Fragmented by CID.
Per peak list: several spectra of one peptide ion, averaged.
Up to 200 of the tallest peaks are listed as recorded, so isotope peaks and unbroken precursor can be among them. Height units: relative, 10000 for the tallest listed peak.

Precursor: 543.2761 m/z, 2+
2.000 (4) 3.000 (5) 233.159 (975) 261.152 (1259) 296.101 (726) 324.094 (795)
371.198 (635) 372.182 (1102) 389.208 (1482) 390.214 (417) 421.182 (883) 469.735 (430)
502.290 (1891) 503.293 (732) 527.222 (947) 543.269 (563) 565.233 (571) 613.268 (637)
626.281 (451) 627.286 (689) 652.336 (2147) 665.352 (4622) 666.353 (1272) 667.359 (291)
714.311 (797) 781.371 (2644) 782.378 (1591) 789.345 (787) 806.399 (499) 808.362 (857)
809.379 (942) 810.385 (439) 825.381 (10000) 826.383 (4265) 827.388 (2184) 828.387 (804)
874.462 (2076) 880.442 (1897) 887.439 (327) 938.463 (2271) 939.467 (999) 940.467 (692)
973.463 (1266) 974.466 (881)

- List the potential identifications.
  FLC[+57.0215]YIQGGK (confident, 99%)

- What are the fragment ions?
  a(2)+ (233.159), int C[+57.0215]Y-CO (296.101), int C[+57.0215]Y (324.094), y(4)-H2O+ (371.198), y(4)-NH3+ (372.182), y(4)+ (389.208), y(4)+ isotope (390.214), b(3)+ (421.182), y(8)++ (469.735), y(5)+ (502.290), y(5)+ isotope (503.293), precursor++ (543.269), int C[+57.0215]YIQ (565.233), y(6)+ (665.352), y(6)+ isotope (666.353), y(6)+ 2nd isotope (667.359), b(6)-NH3+ (808.362), b(6)+ (825.381), b(6)+ isotope (826.383), b(6)+ 2nd isotope (827.388), b(6)+ 3rd isotope (828.387), y(8)+ (938.463), y(8)+ isotope (939.467), y(8)+ 2nd isotope (940.467)